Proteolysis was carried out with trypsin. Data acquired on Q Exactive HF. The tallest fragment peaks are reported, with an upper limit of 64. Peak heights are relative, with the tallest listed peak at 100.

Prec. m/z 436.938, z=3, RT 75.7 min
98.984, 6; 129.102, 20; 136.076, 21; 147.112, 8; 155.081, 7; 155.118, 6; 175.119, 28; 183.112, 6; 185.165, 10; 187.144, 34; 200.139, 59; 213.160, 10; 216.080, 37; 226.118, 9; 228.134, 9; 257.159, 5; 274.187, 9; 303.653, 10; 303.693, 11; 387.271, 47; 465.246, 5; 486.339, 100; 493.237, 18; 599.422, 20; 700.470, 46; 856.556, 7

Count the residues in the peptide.
13 residues long.

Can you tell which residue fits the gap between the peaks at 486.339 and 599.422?
They sit 113.083 apart, and that matches leucine or isoleucine (L/I) (residue mass 113.084).

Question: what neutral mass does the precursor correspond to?
In daltons, 1307.792, from (m/z − 1.00728) × 3.

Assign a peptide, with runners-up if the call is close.
NIGPAGVTIVIVR
Confidence: 99%
Competing matches: -

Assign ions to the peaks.
155.081 [int GP], 175.119 [y1], 185.165 [int IV-CO], 200.139 [a2], 213.160 [int IV], 226.118 [int GPA], 228.134 [b2], 257.159 [a3], 274.187 [y2], 387.271 [y3], 486.339 [y4], 493.237 [b6-NH3], 599.422 [y5], 700.470 [y6], 856.556 [y8]

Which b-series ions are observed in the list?
b2.

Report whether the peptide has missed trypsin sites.
Missed sites: 0.

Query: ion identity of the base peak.
Ion y4 is the peak at m/z 486.339: the last 4 residues (VIVR), charge 1+.